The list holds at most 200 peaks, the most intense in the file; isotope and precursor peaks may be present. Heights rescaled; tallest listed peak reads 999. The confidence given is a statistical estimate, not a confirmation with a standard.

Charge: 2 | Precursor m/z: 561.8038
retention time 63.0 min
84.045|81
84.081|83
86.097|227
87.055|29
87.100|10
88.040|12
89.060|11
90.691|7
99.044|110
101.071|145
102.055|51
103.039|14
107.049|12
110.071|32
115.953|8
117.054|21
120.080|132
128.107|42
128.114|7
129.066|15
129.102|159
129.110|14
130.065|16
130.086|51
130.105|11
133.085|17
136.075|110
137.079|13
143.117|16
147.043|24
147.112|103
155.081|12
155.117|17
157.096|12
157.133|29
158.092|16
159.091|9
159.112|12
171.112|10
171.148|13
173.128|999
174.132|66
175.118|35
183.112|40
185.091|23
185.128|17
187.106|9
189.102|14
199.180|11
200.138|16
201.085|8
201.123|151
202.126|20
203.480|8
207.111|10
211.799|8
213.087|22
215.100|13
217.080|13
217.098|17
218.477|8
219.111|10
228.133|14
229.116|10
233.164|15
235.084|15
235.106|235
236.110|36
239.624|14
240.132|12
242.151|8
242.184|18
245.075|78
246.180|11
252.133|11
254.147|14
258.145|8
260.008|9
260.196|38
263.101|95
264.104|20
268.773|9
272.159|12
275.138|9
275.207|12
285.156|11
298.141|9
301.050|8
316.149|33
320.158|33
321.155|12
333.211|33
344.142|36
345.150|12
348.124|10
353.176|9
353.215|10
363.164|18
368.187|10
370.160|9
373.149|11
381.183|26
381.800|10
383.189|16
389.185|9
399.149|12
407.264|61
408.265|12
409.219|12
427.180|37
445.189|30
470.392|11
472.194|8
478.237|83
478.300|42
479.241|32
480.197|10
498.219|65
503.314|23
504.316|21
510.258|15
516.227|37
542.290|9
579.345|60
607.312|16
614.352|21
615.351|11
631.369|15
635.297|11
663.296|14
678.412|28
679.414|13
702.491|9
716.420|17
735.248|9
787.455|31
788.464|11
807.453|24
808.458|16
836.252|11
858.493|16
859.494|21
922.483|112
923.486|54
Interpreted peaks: 147.112 (y1), 260.196 (y2), 407.264 (y3), 478.300 (y4), 579.345 (y5), 678.412 (y6), 807.453 (y7), 922.483 (y8), 201.123 (b2), 316.149 (b3), 445.189 (b4), 129.102 (y1-H2O), 130.086 (y1-NH3), 242.184 (y2-H2O), 183.112 (b2-H2O), 298.141 (b3-H2O), 427.180 (b4-H2O), 173.128 (a2), 187.106 (int VD-CO), 215.100 (int VD), 217.080 (int DE-CO), 219.111 (int AF), 229.116 (int EV), 245.075 (int DE), 254.147 (int VTA-H2O), 272.159 (int VTA), 320.158 (int TAF), 344.142 (int VDE), 84.045 (Imm-E-H2O), 84.081 (Imm-K-NH3), 86.097 (Imm-L/I), 88.040 (Imm-D), 102.055 (Imm-E), 120.080 (Imm-F), 87.100 (Imm-L/I M+1), 174.132 (a2 M+1), 202.126 (b2 M+1), 408.265 (y3 M+1), 679.414 (y6 M+1), 808.458 (y7 M+1), 923.486 (y8 M+1)
Peptide: TVDEVTAFLK (confidence 99%)
Modifications: none; Chemical formula: C51H83N11O17; Monoisotopic mass: 1121.5968 Da; Bond coverage: 8 of 9; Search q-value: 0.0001; Protein: Proline--tRNA ligase (proS, A0A0K2GAC6); Neutral mass: 1121.593 Da

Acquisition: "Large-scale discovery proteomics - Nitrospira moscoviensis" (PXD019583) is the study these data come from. The biological material was derived from Nitrospira moscoviensis. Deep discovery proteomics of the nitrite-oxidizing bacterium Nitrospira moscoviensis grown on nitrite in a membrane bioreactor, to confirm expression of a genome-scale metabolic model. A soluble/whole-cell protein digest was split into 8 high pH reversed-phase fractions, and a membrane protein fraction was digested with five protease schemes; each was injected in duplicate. Sample conditions: run type: fraction series; strain: M-1; genome: NZ_CP011801.1; material: cells; medium: NOB mineral salts medium with nitrite; setting: membrane bioreactor, steady state; extract: soluble protein fraction, high pH reversed-phase fractionated; fraction: high pH fraction 4. Digestion enzyme: trypsin. Mass spectrometer: Q Exactive.